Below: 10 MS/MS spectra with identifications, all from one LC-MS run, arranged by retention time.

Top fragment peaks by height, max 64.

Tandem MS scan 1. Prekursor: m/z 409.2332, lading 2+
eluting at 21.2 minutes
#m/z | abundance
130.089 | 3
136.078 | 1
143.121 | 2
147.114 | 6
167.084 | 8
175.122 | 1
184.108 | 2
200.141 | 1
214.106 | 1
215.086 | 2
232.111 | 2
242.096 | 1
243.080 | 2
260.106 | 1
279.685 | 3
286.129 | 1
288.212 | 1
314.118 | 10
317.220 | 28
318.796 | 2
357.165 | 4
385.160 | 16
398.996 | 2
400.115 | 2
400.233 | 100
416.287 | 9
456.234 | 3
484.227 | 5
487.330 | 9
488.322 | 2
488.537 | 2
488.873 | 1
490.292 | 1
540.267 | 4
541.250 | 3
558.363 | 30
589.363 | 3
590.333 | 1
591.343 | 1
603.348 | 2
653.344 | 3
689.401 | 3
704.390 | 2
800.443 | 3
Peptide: QMAAVGIK
Confidence: firm, 99%
Theoretical neutral mass: 816.4528 Da
Order not shown by the fragments: G6-I7
Matched peaks: 147.114 y1, 232.111 a2, 242.096 b2-H2O, 243.080 b2-NH3, 260.106 b2, 279.685 y6++, 314.118 b3-NH3, 317.220 y3, 385.160 b4-NH3, 400.233 p-H2O++, 416.287 y4, 484.227 b5-NH3, 487.330 y5, 540.267 b6-H2O, 541.250 b6-NH3, 558.363 y6, 653.344 b7-H2O, 689.401 y7

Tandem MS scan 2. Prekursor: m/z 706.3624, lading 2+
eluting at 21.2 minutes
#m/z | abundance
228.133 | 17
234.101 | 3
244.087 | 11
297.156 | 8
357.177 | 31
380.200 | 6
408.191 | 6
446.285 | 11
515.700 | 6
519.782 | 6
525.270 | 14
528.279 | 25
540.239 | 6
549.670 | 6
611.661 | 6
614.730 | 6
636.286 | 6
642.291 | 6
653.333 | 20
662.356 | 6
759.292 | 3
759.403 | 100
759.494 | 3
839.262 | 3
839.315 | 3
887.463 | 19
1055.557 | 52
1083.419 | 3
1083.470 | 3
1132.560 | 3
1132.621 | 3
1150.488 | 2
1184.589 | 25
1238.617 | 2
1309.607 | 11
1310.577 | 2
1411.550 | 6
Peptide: INEPAQPSEGLTR
Confidence: good, 90%
Theoretical neutral mass: 1410.7103 Da
Order not shown by the fragments: I1-N2, P4-A5, S8-R13
Matched peaks: 228.133 b2, 297.156 int. PAQ, 357.177 b3, 380.200 y7++, 525.270 b5, 528.279 y10++, 653.333 b6, 662.356 y6, 759.403 y7, 887.463 y8, 1055.557 y10, 1184.589 y11

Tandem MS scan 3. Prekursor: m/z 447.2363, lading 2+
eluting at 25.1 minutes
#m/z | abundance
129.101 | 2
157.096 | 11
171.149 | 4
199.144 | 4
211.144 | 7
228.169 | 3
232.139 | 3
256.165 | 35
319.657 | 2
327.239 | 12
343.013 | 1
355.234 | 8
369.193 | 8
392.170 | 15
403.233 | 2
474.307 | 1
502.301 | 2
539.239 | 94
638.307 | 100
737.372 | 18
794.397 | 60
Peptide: VGVVFC(+57.02)GR
Confidence: firm, 99%
Theoretical neutral mass: 892.4589 Da
Order not shown by the fragments: G7-R8
Matched peaks: 129.101 a2, 157.096 b2, 171.149 int. VV-CO, 199.144 int. VV, 228.169 a3, 232.139 y2, 256.165 b3, 319.657 y5++, 327.239 a4, 355.234 b4, 369.193 y6++, 392.170 y3, 403.233 int. GVVF, 474.307 a5, 502.301 b5, 539.239 y4, 638.307 y5, 737.372 y6, 794.397 y7

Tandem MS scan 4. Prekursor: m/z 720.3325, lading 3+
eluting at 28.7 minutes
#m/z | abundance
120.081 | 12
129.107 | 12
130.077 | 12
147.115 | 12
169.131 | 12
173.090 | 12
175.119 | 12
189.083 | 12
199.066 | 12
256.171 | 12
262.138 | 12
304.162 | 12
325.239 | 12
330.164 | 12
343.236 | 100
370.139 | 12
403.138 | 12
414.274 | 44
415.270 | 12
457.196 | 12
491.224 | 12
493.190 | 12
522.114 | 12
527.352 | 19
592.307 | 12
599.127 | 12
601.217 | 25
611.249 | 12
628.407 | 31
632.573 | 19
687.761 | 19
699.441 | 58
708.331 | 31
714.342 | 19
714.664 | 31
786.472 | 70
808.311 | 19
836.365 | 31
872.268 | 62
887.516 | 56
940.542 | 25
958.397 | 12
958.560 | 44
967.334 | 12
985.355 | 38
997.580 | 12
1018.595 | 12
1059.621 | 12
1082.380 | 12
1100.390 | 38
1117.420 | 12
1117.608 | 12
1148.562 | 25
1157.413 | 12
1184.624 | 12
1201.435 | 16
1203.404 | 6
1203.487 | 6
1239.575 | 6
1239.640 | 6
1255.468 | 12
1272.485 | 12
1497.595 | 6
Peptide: EDDHDMEIDTATSATLAPVK
Confidence: firm, 99%
Theoretical neutral mass: 2157.9736 Da
Order not shown by the fragments: E1-E7, P18-V19
Matched peaks: 147.115 y1, 330.164 int. IDT, 343.236 y3, 414.274 y4, 493.190 b8++, 527.352 y5, 601.217 b10++, 628.407 y6, 699.441 y7, 714.342 p-H2O+++, 714.664 p-NH3+++, 786.472 y8, 872.268 b7, 887.516 y9, 940.542 y10-H2O, 958.560 y10, 967.334 b8-H2O, 985.355 b8, 1059.621 y11, 1082.380 b9-H2O, 1100.390 b9, 1201.435 b10, 1272.485 b11

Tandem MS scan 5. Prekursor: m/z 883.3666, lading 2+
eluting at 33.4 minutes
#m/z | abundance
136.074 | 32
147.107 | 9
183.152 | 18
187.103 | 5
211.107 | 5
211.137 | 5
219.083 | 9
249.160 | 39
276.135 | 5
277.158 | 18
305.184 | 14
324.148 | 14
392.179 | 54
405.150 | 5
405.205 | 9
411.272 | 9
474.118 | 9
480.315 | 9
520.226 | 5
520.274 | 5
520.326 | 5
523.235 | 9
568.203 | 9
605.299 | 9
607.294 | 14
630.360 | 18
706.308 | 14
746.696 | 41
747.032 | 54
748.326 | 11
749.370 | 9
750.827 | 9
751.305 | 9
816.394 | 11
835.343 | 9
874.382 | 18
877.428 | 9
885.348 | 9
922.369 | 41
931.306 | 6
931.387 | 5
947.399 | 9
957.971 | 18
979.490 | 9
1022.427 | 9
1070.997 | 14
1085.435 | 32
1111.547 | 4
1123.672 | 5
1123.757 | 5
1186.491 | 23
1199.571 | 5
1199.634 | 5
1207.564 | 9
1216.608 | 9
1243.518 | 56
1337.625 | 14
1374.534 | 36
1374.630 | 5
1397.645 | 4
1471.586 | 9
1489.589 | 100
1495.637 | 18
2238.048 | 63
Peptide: YLDMGTYSEWDEEK
Confidence: firm, 99%
Theoretical neutral mass: 1764.7189 Da
Order not shown by the fragments: Y1-L2, E12-K14
Matched peaks: 136.074 immonium Y, 249.160 a2, 277.158 b2, 392.179 b3, 405.205 y3, 520.226 y4, 706.308 y5, 835.343 y6, 922.369 y7, 931.387 b8, 1085.435 y8, 1186.491 y9, 1243.518 y10, 1374.534 y11, 1471.586 y12-H2O, 1489.589 y12

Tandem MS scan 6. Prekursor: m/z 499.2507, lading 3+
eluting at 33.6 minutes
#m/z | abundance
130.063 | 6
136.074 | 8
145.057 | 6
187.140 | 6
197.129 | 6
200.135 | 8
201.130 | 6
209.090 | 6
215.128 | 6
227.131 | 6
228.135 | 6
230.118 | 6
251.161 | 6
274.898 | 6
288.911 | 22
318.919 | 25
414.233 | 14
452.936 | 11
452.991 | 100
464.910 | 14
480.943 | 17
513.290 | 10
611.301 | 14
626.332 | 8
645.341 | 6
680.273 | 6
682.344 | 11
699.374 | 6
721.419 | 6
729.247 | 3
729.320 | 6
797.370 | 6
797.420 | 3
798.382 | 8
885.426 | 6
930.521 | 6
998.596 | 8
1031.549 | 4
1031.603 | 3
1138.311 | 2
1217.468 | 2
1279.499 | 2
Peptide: QVSVVWDAYEATK
Confidence: good, 90%
Theoretical neutral mass: 1494.7355 Da
Order not shown by the fragments: Q1-V2, S3-V4, V5-W6, Y9-K13
Matched peaks: 136.074 immonium Y, 228.135 b2, 414.233 b4, 611.301 y5, 682.344 y6, 699.374 b6, 797.370 y7

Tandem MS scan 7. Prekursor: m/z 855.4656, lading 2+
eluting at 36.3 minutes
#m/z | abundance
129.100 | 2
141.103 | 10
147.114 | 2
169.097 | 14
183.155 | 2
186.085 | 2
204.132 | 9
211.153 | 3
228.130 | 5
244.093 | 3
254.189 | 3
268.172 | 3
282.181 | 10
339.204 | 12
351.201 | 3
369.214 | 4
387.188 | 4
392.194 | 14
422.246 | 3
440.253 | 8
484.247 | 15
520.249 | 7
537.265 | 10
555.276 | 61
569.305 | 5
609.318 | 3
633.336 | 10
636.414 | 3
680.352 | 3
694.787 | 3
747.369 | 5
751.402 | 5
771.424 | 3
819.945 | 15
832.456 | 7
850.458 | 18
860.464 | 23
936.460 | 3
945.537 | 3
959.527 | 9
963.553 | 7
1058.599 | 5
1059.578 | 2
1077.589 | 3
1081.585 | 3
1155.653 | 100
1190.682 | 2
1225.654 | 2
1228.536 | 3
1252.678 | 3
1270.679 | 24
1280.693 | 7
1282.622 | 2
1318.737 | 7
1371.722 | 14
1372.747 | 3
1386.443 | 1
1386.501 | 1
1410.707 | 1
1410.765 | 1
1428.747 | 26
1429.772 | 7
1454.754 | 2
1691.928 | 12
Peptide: APLGTDPVVLNLQGMGK
Confidence: firm, 99%
Theoretical neutral mass: 1708.9182 Da
Order not shown by the fragments: G14-M15
Matched peaks: 141.103 a2, 147.114 y1, 169.097 b2, 186.085 int. QG, 204.132 y2, 254.189 a3, 282.181 b3, 339.204 b4, 369.214 int. PLGT, 387.188 int. LGTD, 392.194 y4, 422.246 b5-H2O, 440.253 b5, 520.249 y5, 537.265 b6-H2O, 555.276 b6, 633.336 y6, 747.369 y7, 751.402 b8, 771.424 y15++, 819.945 y16++, 832.456 b9-H2O, 850.458 b9, 860.464 y8, 945.537 b10-H2O, 959.527 y9, 963.553 b10, 1058.599 y10, 1059.578 b11-H2O, 1077.589 b11, 1155.653 y11, 1190.682 b12, 1252.678 y12-H2O, 1270.679 y12, 1318.737 b13, 1371.722 y13, 1410.765 y14-H2O, 1428.747 y14

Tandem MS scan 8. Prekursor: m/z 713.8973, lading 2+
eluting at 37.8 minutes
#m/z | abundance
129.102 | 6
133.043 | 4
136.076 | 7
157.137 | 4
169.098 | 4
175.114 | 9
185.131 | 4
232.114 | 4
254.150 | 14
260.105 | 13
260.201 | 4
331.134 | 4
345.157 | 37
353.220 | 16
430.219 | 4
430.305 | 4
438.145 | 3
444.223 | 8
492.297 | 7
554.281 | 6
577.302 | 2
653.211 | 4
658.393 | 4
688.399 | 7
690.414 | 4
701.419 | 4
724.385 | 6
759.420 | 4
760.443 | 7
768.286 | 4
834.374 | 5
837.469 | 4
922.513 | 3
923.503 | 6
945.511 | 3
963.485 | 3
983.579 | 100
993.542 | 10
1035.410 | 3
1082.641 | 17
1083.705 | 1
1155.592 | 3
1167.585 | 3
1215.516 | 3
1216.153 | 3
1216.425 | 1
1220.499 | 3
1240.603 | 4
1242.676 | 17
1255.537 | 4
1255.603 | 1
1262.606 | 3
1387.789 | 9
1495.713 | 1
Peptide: AIC(+57.02)VPLDEVVAIK
Confidence: good, 90%
Theoretical neutral mass: 1425.7901 Da
Order not shown by the fragments: A1-I2, P5-V9, V10-A11, I12-K13
Matched peaks: 129.102 y1-H2O, 133.043 immonium C(cam), 185.131 b2, 232.114 int. C(+57.02)V-CO, 260.105 int. C(+57.02)V, 260.201 y2, 345.157 b3, 430.305 y4, 444.223 b4, 492.297 y9++, 554.281 int. PLDEV, 983.579 y9, 1082.641 y10, 1167.585 b11, 1242.676 y11

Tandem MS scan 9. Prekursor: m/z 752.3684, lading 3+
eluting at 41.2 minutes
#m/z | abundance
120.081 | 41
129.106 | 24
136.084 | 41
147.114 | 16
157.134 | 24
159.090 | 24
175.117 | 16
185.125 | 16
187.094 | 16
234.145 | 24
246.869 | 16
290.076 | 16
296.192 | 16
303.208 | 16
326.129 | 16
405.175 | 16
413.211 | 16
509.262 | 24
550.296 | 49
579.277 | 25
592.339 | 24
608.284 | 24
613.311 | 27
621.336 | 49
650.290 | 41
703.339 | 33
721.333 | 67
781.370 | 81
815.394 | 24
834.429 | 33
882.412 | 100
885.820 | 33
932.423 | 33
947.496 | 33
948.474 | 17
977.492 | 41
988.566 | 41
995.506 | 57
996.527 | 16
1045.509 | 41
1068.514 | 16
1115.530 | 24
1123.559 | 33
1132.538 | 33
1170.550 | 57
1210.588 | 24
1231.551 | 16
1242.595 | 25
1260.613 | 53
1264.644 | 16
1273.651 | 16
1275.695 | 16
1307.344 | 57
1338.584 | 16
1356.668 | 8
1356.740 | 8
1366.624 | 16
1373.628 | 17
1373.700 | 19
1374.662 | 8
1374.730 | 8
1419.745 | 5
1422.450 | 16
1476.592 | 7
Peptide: GFFEVTHNISQLTC(+57.02)ADFLR
Confidence: firm, 99%
Theoretical neutral mass: 2254.0841 Da
Order not shown by the fragments: G1-N8, D16-L18
Matched peaks: 120.081 immonium F, 175.117 y1, 550.296 y4, 621.336 y5, 781.370 y6, 882.412 y7, 932.423 b8, 977.492 y8-H2O, 995.506 y8, 1045.509 b9, 1115.530 b10-NH3, 1123.559 y9, 1132.538 b10, 1210.588 y10, 1242.595 b11-H2O, 1260.613 b11, 1356.668 b12-NH3, 1373.700 b12

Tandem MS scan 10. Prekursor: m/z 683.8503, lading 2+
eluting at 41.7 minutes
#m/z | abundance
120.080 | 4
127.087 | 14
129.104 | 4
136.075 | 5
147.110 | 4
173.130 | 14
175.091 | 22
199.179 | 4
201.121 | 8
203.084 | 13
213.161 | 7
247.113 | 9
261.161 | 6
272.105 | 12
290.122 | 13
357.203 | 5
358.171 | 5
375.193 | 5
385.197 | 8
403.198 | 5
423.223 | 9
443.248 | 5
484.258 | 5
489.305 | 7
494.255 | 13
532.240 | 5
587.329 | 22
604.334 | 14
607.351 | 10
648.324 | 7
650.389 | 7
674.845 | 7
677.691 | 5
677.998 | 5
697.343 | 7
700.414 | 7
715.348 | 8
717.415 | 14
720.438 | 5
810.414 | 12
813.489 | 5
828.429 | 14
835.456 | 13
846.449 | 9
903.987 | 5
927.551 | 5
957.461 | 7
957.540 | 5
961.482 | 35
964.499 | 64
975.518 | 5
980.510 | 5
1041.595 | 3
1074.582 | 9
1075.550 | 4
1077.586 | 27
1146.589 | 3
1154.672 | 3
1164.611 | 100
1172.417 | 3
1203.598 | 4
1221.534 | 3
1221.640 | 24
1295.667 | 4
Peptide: AMSLEDILAFEK
Confidence: firm, 99%
Theoretical neutral mass: 1365.6850 Da
Order not shown by the fragments: F10-K12
Matched peaks: 120.080 immonium F, 175.091 a2, 201.121 int. SL, 203.084 b2, 272.105 b3-H2O, 290.122 b3, 385.197 b4-H2O, 403.198 b4, 423.223 y3, 494.255 y4, 532.240 b5, 607.351 y5, 648.324 y11++, 674.845 p-H2O++, 720.438 y6, 835.456 y7, 964.499 y8, 1077.586 y9, 1146.589 y10-H2O, 1164.611 y10, 1295.667 y11
Probably mixed in: EKSPC(+57.02)IIFIDEIDAIGTK/3 at m/z 683.69, with 489.305 y5, 604.334 y6, 715.348 b6, 717.415 y7, 828.429 b7, 961.482 y9, 1221.640 y11

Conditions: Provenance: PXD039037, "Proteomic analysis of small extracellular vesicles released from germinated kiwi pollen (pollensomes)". The sample comes from Actinidia chinensis. Extracellular vesicles (pollensomes) were isolated from the medium of kiwi pollen germinated in vitro and profiled by proteomics. The aim was to characterise the vesicle proteome and its markers such as ALIX homolog. EVs pelleted by ultracentrifugation (100000 g) from germination medium, lysed in RIPA, S-trap trypsin digestion, RP-HPLC (C18 microflow) on TripleTOF 6600+, data-dependent acquisition (Top 30). The sample: material: extracellular vesicles from pollen; treatment: germinated pollen; medium: germination medium (10% sucrose, boric acid, calcium nitrate). Digestion was done with trypsin. The mass spectrometer was TripleTOF 6600.